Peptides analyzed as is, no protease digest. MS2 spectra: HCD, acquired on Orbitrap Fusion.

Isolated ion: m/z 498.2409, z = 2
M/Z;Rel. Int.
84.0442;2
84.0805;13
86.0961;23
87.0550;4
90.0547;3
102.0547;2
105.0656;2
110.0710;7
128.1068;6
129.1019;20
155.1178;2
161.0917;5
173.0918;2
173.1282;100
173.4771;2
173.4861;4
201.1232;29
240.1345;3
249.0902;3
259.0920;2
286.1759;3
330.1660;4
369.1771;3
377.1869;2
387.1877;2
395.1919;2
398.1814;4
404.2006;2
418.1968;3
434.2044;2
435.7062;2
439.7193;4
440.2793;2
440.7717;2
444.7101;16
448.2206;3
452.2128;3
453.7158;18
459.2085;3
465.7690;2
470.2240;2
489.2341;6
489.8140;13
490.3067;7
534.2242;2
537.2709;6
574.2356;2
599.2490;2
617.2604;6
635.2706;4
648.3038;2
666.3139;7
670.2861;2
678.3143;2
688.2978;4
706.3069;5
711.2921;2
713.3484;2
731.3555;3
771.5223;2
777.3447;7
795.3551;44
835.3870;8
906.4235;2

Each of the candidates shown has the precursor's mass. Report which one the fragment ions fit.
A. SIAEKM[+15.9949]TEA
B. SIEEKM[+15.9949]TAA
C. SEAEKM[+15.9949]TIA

The answer is B. A count of matched b and y ions gives 6 for A, 13 for B and 3 for C.

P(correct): 98%
Fragment annotation: 84.0442 imm(E-H2O) | 84.0805 imm(K-NH3) | 86.0961 imm(L/I) | 90.0547 y1 | 102.0547 imm(E) | 161.0917 y2 | 173.0918 int. TA | 173.1282 a2 | 201.1232 b2 | 249.0902 int. M[+15.9949]T | 259.0920 int. EE | 330.1660 b3 | 369.1771 int. EEK-H2O | 377.1869 int. KM[+15.9949]T | 387.1877 int. EEK | 398.1814 y7²⁺ | 418.1968 b7²⁺ | 444.7101 b8-H2O²⁺ | 448.2206 int. KM[+15.9949]TA | 453.7158 b8²⁺ | 459.2085 b4 | 489.2341 p-H2O²⁺ | 534.2242 int. EEKM[+15.9949] | 537.2709 y5 | 648.3038 y6-H2O | 666.3139 y6 | 731.3555 y7-CH4SO | 777.3447 y7-H2O | 795.3551 y7 | 835.3870 b7 | 906.4235 b8